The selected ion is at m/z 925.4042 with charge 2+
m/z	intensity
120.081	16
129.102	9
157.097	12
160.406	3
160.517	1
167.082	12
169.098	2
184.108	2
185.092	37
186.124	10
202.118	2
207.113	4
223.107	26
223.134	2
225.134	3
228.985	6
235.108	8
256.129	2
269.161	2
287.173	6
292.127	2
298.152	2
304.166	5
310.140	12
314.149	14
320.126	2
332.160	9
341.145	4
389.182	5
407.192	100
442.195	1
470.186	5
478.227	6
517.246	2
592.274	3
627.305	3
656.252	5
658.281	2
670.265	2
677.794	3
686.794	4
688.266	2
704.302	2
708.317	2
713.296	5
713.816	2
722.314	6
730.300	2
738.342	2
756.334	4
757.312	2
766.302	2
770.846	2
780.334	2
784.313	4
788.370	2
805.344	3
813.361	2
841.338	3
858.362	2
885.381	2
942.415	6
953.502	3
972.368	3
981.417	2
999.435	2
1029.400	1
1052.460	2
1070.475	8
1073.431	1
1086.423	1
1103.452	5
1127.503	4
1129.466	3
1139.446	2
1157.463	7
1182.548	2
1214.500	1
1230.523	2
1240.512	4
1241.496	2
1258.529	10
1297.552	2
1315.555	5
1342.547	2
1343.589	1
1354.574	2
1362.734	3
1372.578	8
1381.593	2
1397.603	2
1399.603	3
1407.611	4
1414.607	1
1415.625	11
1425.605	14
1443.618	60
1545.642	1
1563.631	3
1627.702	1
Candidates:
1) GKTPGGEEGEGAGMGGAPSFG (prob. 0.99)
PTMs: none
Theoretical neutral mass: 1848.7948 Da
Mass error: -0.5 ppm
Bond coverage: 13 of 20
Observed mass: 1848.794 Da
Residues the ladder does not order: G1-K2, P4-E7, E8-E10, F20-G21
Fragment annotation:
- y4, 407.192
- b17, 1443.618
- int PS, 185.092
- y2, 223.107
- Imm-F, 120.081
- int PSF-H2O, 314.149
- b17-H2O, 1425.605
- int PS-H2O, 167.082
- int PS-CO, 157.097
- y3, 310.140
- a17, 1415.625
- b14, 1258.529
- b2, 186.124
- int PSF, 332.160
- b16, 1372.578
- int SF, 235.108
- b12, 1070.475
- b10, 942.415
- b3, 287.173
- b17++, 722.314
- y5, 478.227
- b17-H2O++, 713.296
- y4-H2O, 389.182
- b15, 1315.555
- int PGGEE, 470.186
- b13, 1127.503
- b14-H2O, 1240.512
- int PGGE, 341.145
- b16++, 686.794
- int SF-CO, 207.113
- y18, 1563.631
- y7, 592.274
- b19-H2O++, 805.344
- b16-H2O++, 677.794
- b7, 627.305
- b16-H2O, 1354.574
- y6-H2O, 517.246
- b15++, 658.281
- y9, 780.334
- b11, 999.435
- b12-H2O, 1052.460
- int TPG, 256.129
- b8-H2O, 738.342
- b18++, 770.846
- b14-NH3, 1241.496
- b2-NH3, 169.098
- b11-H2O, 981.417
- b3-H2O, 269.161
- y3-H2O, 292.127
- b15-H2O, 1297.552
- b19, 1627.702
- y18-H2O, 1545.642

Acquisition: The sample: organism: Metallosphaera javensis; material: whole cells; treatment: none (host monoculture). Proteins were subjected to digestion with trypsin. Acquisition: HCD on Orbitrap Exploris 480.